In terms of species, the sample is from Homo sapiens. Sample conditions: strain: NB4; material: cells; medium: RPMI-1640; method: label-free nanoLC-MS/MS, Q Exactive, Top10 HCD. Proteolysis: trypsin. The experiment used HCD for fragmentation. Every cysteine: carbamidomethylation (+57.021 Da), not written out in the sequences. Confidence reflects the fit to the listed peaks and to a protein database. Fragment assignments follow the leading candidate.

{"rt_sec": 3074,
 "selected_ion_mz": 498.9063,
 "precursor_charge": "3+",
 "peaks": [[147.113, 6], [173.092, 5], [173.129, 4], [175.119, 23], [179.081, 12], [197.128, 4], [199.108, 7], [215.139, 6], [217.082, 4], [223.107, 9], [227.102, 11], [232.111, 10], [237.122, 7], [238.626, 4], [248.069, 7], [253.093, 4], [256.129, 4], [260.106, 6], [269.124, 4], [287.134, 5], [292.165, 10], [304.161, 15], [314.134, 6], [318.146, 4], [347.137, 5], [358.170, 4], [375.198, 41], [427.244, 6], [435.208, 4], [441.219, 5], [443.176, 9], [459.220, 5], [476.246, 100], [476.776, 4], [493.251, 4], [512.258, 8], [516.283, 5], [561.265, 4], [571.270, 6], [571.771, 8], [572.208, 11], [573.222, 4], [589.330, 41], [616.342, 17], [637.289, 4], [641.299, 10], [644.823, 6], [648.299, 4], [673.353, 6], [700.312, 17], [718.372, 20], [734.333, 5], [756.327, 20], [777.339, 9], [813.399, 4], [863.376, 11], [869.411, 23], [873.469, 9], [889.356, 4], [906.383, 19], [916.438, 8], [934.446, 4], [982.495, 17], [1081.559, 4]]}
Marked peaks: 173.092 (int TA), 175.119 (y_1), 179.081 (a_1), 197.128 (int LT-H2O), 199.108 (int PE-CO), 215.139 (int LT), 217.082 (int ES), 227.102 (int PE), 238.626 (y_4^2), 287.134 (y_2-NH3), 304.161 (y_2), 314.134 (int PES), 318.146 (b_2-NH3), 358.170 (y_3-NH3), 375.198 (y_3), 443.176 (int PESE), 459.220 (y_4-NH3), 476.246 (y_4), 561.265 (b_4), 571.771 (y_10-H2O^2), 589.330 (y_5), 644.823 (y_11^2), 648.299 (b_5), 718.372 (y_6), 777.339 (b_6), 889.356 (b_7-NH3), 906.383 (b_7), 916.438 (y_8-H2O), 934.446 (y_8)
What it could be:
#1 [Carbamyl]-YKPESEELTAER (0.99)
Modified residues: carbamylation on the N-terminus
Error: -1.8 ppm
Backbone bonds with an ion: 9 of 11
Protein match: Protein disulfide-isomerase (P4HB, P07237)
Protein positions: 327-338
Organism: Homo sapiens